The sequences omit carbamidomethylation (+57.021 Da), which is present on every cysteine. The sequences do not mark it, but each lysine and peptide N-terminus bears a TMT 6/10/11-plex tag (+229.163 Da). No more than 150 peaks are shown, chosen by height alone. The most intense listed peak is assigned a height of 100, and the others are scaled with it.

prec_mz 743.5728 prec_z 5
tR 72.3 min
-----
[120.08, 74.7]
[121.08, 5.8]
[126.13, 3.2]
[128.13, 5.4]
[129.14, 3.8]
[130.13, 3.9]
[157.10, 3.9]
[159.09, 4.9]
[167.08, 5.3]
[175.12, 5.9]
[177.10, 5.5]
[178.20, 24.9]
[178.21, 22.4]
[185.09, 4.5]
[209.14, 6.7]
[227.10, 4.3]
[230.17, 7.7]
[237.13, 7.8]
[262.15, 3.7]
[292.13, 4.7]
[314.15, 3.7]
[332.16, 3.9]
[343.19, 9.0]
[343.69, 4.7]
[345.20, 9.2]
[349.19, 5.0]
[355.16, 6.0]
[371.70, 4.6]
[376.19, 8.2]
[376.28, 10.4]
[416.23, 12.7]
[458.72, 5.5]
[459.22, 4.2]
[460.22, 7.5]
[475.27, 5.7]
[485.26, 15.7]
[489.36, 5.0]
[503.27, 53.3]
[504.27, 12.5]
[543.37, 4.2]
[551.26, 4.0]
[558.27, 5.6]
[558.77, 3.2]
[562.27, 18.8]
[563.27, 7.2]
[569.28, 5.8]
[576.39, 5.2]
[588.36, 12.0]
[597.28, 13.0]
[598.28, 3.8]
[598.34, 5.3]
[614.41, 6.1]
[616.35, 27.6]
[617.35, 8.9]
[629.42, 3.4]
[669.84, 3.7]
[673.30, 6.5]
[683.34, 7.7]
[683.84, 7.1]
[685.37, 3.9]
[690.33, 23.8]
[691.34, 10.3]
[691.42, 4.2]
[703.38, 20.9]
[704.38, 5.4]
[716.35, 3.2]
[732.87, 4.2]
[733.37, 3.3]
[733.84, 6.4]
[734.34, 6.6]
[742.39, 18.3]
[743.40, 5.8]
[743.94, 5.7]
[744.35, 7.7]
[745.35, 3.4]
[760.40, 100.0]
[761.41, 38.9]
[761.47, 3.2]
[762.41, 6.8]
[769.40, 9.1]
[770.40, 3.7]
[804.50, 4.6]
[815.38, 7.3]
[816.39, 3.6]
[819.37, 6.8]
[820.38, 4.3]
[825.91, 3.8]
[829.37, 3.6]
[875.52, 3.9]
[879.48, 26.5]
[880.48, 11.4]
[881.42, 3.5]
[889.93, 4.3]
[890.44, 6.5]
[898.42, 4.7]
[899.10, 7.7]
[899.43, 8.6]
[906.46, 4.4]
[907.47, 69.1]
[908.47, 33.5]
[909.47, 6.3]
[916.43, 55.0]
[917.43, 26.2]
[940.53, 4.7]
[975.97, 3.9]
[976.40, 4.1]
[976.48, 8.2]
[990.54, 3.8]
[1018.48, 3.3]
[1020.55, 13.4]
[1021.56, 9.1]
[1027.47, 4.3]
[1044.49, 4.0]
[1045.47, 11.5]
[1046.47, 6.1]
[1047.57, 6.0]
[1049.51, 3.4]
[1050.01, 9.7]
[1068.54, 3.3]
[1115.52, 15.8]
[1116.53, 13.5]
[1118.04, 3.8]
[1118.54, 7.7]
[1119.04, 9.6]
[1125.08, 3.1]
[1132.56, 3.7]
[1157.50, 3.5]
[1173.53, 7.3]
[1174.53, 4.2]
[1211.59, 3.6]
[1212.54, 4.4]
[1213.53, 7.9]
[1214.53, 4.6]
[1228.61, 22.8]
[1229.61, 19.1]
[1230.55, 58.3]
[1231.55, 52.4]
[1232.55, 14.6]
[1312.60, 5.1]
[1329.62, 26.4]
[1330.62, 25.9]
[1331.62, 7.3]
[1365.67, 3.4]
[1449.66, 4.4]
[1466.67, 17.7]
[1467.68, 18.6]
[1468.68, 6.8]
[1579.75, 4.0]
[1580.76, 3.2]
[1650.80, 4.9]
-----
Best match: DASLSGFLPSFQHFATQAIHVGQEPEQWNSR
How sure: 99%
Alternatives: none found
Mods: only the fixed ones | Molecular formula: C164[13C]4H246N45[15N]O50 | Calculated mass: 3712.8225 Da | Matched intensity: 76% | Bond coverage: 25 of 30 | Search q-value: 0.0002 | Protein: Cystathionine gamma-lyase (Cth, Q8VCN5) | Location: 4-34 | Organism: Mus musculus | Neutral mass: 3712.828 Da | Order not fixed by the main ion series: P9-H13, A15-T16
Interpreted peaks: y1 = 175.12, y2 = 262.15, y3 = 376.19, y4 = 562.27, y5 = 690.33, y6 = 819.37, y7 = 916.43, y7^2 = 458.72, y8 = 1045.47, y9 = 1173.53, y10 = 1230.55, y11 = 1329.62, y12 = 1466.67, y12^2 = 733.84, y13 = 1579.75, y14 = 1650.80, y14^2 = 825.91, y15^2 = 889.93, y17^2 = 975.97, y18^2 = 1049.51, b1 = 345.20, b2 = 416.23, b3 = 503.27, b4 = 616.35, b5 = 703.38, b6 = 760.40, b7 = 907.47, b8 = 1020.55, y5-NH3 = 673.30, y7-H2O = 898.42, y8-H2O = 1027.47, y10-H2O = 1212.54, y10-NH3 = 1213.53, y11-NH3 = 1312.60, y12-NH3 = 1449.66, y15-NH3^2 = 881.42, b3-H2O = 485.26, b4-H2O = 598.34, b5-H2O = 685.37, a3 = 475.27, a4 = 588.36, a7 = 879.48, int. VG = 157.10, int. PS-H2O = 167.08, int. PS = 185.09, int. HV-CO = 209.14, int. EP = 227.10, int. HV = 237.13, int. SGF = 292.13, int. PSF-H2O = 314.15, int. PSF = 332.16, int. QEP = 355.16, int. PSFQ = 460.22, int. PSFQH = 597.28, int. PSFQHF = 744.35, imm. F = 120.08, imm. W = 159.09, cleaved tag = 230.17, reporter = 126.13, reporter = 128.13, reporter = 129.14, reporter = 130.13, imm. F+i = 121.08, y7^2+i = 459.22, b3+i = 504.27, y4+i = 563.27, int. PSFQH+i = 598.28, b4+i = 617.35, y5+i = 691.34, b5+i = 704.38, y12^2+i = 734.34, int. PSFQHF+i = 745.35, b6+i = 761.41, b6+2i = 762.41, y6+i = 820.38, a7+i = 880.48, y15^2+i = 890.44, b7+i = 908.47, b7+2i = 909.47, y7+i = 917.43, y17^2+i = 976.48, b8+i = 1021.56, y8+i = 1046.47, y9+i = 1174.53, y10-NH3+i = 1214.53, y10+i = 1231.55, y10+2i = 1232.55, y11+i = 1330.62, y11+2i = 1331.62, y12+i = 1467.68, y12+2i = 1468.68, y13+i = 1580.76

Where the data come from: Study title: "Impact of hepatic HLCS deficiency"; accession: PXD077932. Organism: Mus musculus. Recorded for this sample: run type: fraction series; material: liver; genotype: Hlcs floxed; time: 24 h fasted; tmt mix: eGFP-injected control and iCre-injected Hlcs liver knockout; fraction: 11. Peptides were produced with trypsin as the protease. Peptides were fragmented with HCD and the spectra were recorded on Orbitrap Fusion Lumos.